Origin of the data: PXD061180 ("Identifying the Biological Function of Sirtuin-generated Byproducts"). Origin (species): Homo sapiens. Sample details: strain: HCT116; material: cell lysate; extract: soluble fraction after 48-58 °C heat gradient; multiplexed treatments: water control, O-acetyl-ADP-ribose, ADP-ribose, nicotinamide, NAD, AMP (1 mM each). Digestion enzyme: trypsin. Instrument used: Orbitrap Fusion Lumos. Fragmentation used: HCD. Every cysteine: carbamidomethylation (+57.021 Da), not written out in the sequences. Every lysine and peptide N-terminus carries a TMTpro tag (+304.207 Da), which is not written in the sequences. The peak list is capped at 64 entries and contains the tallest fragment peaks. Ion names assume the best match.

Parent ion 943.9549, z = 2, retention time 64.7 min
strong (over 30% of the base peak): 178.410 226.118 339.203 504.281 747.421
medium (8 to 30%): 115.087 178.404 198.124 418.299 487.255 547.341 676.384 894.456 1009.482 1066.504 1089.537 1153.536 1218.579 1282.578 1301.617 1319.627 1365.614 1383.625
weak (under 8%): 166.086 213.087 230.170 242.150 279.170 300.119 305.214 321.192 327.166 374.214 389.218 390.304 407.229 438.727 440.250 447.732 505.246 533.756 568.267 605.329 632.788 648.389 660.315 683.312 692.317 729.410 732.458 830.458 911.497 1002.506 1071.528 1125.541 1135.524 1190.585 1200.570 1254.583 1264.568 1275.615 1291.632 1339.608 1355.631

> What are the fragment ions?
166.09  y(1)
198.12  PQ-CO internal
226.12  PQ internal
242.15  QL internal
279.17  y(2)
305.21  whole tag
327.17  TPQ internal
339.20  PQL internal
389.22  y(3)-H2O
390.30  a(1)
407.23  y(3)
418.30  b(1)
440.25  TPQL internal
487.26  y(4)-NH3
504.28  y(4)
547.34  b(2)
605.33  y(5)
648.39  a(3)
676.38  b(3)
729.41  b(4)-H2O
747.42  b(4)
830.46  b(5)-CH4SO
894.46  b(5)
1002.51  b(7)-CH4SO
1009.48  b(6)
1066.50  b(7)
1089.54  b(8)-CH4SO
1125.54  a(8)
1135.52  b(8)-H2O
1153.54  b(8)
1218.58  b(9)-CH4SO
1254.58  a(9)
1264.57  b(9)-H2O
1282.58  b(9)
1319.63  b(10)-CH4SO
1355.63  a(10)
1365.61  b(10)-H2O
1383.63  b(10)

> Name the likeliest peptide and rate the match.
* IEEAM(+15.99)DGSETPQLF, firm, 99%